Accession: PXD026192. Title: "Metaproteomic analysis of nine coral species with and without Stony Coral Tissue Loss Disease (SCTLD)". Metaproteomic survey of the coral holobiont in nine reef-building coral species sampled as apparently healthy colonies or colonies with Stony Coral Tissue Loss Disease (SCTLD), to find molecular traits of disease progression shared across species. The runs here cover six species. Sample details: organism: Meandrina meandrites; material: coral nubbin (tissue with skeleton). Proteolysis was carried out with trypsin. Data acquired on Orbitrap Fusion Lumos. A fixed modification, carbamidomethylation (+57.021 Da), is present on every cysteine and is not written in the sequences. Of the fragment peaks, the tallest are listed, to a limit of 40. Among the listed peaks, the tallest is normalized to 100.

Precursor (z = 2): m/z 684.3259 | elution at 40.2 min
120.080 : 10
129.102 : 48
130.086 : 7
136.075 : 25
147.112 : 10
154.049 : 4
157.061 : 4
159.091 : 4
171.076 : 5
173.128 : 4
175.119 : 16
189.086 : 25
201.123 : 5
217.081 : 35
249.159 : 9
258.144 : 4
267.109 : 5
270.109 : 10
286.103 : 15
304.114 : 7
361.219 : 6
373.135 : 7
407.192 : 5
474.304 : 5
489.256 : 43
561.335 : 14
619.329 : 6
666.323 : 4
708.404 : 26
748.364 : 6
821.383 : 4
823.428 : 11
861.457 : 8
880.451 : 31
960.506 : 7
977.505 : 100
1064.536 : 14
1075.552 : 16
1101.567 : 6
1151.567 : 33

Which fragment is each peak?
175.119 (y1+ +R); 361.219 (y3+ +SV); 474.304 (y4+ +L); 561.335 (y5+ +S); 708.404 (y6+ +F); 823.428 (y7+ +D); 880.451 (y8+ +G); 977.505 (y9+ +P); 489.256 (y9++); 1064.536 (y10+ +S); 1151.567 (y11+ +S); 217.081 (b2+ +SE); 304.114 (b3+ +S); 286.103 (b3-H2O+); 373.135 (b4-H2O+); 189.086 (a2+); 173.128 (internal SL-CO); 201.123 (internal SL); 270.109 (internal PGD); 120.080 (immonium F)

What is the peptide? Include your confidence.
{"SESSPGDFSLSVR": "99%"}

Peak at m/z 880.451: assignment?
m/z: 880.451 | Ion: y8+ | Description: the last 8 residues (GDFSLSVR), charge 1+

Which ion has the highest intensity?
The signal at m/z 977.505 corresponds to y9+, namely the last 9 residues (PGDFSLSVR), charge 1+.